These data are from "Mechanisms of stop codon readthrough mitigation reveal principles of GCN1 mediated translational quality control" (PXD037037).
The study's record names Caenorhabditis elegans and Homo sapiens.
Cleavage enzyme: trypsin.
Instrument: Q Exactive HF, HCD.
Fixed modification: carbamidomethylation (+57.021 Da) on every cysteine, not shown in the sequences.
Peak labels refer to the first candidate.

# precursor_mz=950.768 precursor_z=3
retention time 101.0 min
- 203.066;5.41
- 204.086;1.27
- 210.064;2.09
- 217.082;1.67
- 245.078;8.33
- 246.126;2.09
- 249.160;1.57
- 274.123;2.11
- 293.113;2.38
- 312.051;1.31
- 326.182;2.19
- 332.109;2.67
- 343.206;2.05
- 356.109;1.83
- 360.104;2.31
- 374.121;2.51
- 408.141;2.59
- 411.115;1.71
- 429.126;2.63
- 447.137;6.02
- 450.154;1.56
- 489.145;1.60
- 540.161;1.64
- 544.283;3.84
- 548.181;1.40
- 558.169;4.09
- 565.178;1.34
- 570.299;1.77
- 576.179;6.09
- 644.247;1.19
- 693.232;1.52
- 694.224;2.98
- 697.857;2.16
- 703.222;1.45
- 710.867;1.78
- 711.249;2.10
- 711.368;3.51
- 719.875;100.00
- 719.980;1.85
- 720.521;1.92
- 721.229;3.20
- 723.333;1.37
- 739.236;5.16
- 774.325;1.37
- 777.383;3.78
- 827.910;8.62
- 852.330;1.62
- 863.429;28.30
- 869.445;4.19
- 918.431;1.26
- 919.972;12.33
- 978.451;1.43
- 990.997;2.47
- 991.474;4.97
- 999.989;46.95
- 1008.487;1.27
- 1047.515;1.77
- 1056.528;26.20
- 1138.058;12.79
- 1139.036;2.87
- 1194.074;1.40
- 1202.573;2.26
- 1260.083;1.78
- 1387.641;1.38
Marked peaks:
- 343.206: y3
- 544.283: y5
- 869.445: y8
- 570.299: y10^2+
- 719.875: y13^2+
- 777.383: y14^2+
- 827.910: y15^2+
- 863.429: y16^2+
- 919.972: y17^2+
- 999.989: y18^2+
- 1056.528: y19^2+
- 1138.058: y20^2+
- 1202.573: y21^2+
- 1260.083: y22^2+
- 203.066: b2
- 332.109: b3
- 447.137: b4
- 576.179: b5
- 739.236: b6
- 852.330: b7
- 326.182: y3-NH3
- 710.867: y13-H2O^2+
- 711.368: y13-NH3^2+
- 991.474: y18-NH3^2+
- 1047.515: y19-H2O^2+
- 1194.074: y21-NH3^2+
- 429.126: b4-H2O
- 558.169: b5-H2O
- 721.229: b6-H2O
- 548.181: a5
- 711.249: a6
- 217.082: internal TD
- 245.078: internal DE
- 246.126: internal IC-CO
- 274.123: internal IC
- 293.113: internal EY
- 356.109: internal EDE-H2O
- 360.104: internal DED
- 374.121: internal EDE
- 408.141: internal DEY
- 489.145: internal DEDE
Proposed peptides:
1. SDEDEYICIATDPTTNRPVESNPAR: firm
Elemental formula: C117H184N34O47S
Backbone bonds with an ion: 15 of 24